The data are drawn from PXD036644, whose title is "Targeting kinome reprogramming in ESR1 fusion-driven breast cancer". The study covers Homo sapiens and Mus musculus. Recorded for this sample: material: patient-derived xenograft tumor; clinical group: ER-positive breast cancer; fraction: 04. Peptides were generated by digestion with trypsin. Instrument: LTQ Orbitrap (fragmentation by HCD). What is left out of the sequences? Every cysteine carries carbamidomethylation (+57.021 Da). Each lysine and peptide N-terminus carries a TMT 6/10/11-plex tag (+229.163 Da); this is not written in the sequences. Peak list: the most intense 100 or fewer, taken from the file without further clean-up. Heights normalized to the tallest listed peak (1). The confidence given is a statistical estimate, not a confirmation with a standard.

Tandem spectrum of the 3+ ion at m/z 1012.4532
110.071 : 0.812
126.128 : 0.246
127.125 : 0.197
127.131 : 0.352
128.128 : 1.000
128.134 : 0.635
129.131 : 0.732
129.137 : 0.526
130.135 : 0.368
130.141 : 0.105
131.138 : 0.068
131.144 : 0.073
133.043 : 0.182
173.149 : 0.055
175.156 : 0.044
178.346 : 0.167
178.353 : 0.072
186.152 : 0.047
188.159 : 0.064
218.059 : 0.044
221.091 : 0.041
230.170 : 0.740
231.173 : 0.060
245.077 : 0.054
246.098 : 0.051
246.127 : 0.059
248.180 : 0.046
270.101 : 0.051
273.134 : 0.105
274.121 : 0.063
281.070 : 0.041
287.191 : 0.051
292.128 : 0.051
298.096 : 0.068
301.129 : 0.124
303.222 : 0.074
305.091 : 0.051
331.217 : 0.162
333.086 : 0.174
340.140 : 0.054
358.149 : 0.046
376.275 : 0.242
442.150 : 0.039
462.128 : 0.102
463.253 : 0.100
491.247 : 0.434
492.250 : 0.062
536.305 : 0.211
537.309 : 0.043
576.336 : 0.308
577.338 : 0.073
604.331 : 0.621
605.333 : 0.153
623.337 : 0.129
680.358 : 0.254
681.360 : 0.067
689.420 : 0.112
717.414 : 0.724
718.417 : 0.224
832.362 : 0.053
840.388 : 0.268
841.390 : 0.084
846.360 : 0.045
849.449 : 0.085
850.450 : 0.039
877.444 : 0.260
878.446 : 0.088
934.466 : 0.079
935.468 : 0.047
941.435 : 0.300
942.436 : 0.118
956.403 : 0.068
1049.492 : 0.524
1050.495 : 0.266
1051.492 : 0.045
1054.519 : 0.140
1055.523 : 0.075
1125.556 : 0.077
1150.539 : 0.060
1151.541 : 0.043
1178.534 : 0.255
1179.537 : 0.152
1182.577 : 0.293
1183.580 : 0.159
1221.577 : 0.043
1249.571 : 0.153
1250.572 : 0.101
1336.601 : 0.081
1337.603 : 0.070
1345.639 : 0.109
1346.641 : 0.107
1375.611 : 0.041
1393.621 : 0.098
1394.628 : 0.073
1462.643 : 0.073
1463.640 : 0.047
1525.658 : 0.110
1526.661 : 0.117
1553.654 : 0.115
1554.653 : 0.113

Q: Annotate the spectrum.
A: y1+ (376.275) | y2+ (536.305) | y3+ (623.337) | y4+ (680.358) | y5+ (840.388) | y6+ (941.435) | y7+ (1054.519) | y8+ (1125.556) | y9+ (1182.577) | y10+ (1345.639) | b1+ (331.217) | b2+ (491.247) | b3+ (604.331) | b4+ (717.414) | b5+ (877.444) | b6+ (934.466) | b7+ (1049.492) | b8+ (1178.534) | b9+ (1249.571) | b10+ (1336.601) | b11+ (1393.621) | b12+ (1553.654) | b11-H2O+ (1375.611) | a1+ (303.222) | a2+ (463.253) | a3+ (576.336) | a4+ (689.420) | a5+ (849.449) | a8+ (1150.539) | a9+ (1221.577) | a12+ (1525.658) | int. CG (218.059) | int. YG (221.091) | int. DE (245.077) | int. CL-CO (246.127) | int. CH-CO (270.101) | int. HY-CO (273.134) | int. CL (274.121) | int. YGA (292.128) | int. CH (298.096) | int. HY (301.129) | int. SGC (305.091) | int. CGD (333.086) | int. HYG (358.149) | int. SGCH (442.150) | int. CGDE (462.128) | imm(H) (110.071) | imm(C(cam)) (133.043) | intact tag (230.170) | reporter (126.128) | reporter (127.125) | reporter (127.131) | reporter (128.128) | reporter (128.134) | reporter (129.131) | reporter (129.137) | reporter (130.135) | reporter (130.141) | reporter (131.138) | reporter (131.144) | intact tag isotope (231.173) | b2+ isotope (492.250) | y2+ isotope (537.309) | a3+ isotope (577.338) | b3+ isotope (605.333) | y4+ isotope (681.360) | b4+ isotope (718.417) | y5+ isotope (841.390) | a5+ isotope (850.450) | b5+ isotope (878.446) | b6+ isotope (935.468) | y6+ isotope (942.436) | b7+ isotope (1050.495) | b7+ 2nd isotope (1051.492) | y7+ isotope (1055.523) | a8+ isotope (1151.541) | b8+ isotope (1179.537) | y9+ isotope (1183.580) | b9+ isotope (1250.572) | b10+ isotope (1337.603) | y10+ isotope (1346.641) | b11+ isotope (1394.628) | a12+ isotope (1526.661) | b12+ isotope (1554.653)

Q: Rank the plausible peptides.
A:
- TCLICGDEASGCHYGALTCGSCK: 99%

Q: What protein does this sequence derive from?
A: Androgen receptor (AR, P10275, Homo sapiens), residues 559 to 581 (not unique: other genes encoding it, 1).

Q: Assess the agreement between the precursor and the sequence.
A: That is an error of -3.4 ppm, since the calculated m/z is 1012.4566.

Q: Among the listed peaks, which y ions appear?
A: y1, y2, y3, y4, y5, y6, y7, y8, y9 and y10.

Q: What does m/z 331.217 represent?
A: At m/z 331.217: b1+, corresponding to the first residue (T), charge 1+.